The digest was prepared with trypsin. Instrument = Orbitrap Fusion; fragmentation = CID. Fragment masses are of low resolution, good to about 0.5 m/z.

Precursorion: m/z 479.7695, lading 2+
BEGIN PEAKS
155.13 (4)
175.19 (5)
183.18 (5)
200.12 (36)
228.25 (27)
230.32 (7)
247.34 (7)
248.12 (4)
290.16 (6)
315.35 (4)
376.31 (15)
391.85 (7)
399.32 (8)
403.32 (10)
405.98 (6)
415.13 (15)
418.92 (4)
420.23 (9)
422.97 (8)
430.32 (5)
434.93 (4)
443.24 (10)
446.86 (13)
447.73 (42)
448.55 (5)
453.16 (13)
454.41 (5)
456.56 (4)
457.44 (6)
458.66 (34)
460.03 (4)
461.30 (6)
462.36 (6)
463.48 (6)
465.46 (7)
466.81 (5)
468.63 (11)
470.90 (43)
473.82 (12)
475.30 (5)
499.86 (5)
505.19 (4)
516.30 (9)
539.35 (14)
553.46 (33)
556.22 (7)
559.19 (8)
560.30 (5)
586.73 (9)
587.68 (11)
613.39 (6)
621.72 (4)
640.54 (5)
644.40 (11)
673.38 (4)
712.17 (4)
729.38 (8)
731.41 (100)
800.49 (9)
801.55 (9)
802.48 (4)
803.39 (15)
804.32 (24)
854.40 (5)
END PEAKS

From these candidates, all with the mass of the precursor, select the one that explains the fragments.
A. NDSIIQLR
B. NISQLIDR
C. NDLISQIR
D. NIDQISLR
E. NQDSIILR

B = NISQLIDR.

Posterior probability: 99%
Identified fragments:
y1+	175.19
y2+	290.16
y3+	403.32
y4+	516.30
y5+	644.40
y6+	731.41
y7++	422.97
b2+	228.25
b4+	443.24
b5-NH3+	539.35
a2+	200.12
precursor-H2O++	470.90